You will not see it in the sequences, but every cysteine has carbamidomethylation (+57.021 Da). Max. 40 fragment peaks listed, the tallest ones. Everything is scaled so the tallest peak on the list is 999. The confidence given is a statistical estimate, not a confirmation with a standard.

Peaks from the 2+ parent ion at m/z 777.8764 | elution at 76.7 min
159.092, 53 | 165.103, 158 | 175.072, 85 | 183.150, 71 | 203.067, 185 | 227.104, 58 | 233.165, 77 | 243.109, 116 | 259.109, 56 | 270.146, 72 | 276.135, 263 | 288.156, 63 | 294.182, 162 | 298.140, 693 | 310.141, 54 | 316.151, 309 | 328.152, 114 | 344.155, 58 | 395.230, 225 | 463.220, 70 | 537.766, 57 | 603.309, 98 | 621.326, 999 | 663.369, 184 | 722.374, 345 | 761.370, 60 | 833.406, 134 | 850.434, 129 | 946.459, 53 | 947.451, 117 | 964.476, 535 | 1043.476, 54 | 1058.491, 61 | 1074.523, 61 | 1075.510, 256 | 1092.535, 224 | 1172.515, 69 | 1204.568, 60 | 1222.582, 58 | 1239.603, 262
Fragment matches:
294.182,y2 +FK
395.230,y3 +T
621.326,y5 +PE
722.374,y6 +T
850.434,y7 +Q
964.476,y8 +N
1092.535,y9 +Q
1239.603,y10 +F
203.067,b2 +DS
316.151,b3 +I
463.220,b4 +F
603.309,y5-H2O
833.406,y7-NH3
946.459,y8-H2O
947.451,y8-NH3
1074.523,y9-H2O
1075.510,y9-NH3
537.766,y9-H2O++
1222.582,y10-NH3
298.140,b3-H2O
175.072,a2
288.156,a3
227.104,internal-PE
243.109,internal-QN
276.135,internal-FQ
310.141,internal-TPE-H2O
328.152,internal-TPE
344.155,internal-NQT
Proposed sequence: DSIFQNQTPETFK 99%
Molecular formula: C69H103N17O24
Explained intensity: 86%
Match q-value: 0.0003
Protein: Fatty acid synthase (O01678)
Precursor neutral mass: 1553.738 Da
Order not fixed by the main ion series: D1-S2, P9-E10, F12-K13

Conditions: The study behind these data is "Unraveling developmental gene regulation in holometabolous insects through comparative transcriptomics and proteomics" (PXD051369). The biological source of the sample is Bombyx mori. Recorded for this sample: material: whole animal; time: pupa, day 3 post-pupation; stage: pupa. The protease here was trypsin. Mass spectrometer: Orbitrap Exploris 480. Fragmentation method: HCD.